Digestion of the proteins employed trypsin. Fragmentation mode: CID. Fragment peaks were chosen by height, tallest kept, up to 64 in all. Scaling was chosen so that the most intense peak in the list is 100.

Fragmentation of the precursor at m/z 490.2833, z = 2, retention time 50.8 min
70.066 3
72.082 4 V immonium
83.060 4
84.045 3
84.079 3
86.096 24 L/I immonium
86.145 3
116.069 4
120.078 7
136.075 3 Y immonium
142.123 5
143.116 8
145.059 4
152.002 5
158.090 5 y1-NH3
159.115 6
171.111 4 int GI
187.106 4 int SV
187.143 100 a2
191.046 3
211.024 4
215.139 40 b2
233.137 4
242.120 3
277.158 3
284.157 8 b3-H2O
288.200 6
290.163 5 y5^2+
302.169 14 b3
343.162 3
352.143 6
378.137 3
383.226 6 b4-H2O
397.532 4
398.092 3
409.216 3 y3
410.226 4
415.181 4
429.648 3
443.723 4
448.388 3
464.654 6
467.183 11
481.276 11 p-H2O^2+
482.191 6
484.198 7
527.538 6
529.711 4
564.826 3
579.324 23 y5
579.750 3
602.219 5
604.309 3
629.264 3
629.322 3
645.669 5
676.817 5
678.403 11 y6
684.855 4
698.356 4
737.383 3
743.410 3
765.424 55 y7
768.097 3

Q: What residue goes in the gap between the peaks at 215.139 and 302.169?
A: A residue mass of 87.032, that of serine (S), matches the observed gap of 87.030.

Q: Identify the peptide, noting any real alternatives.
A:
* TISVGIAYR (strong)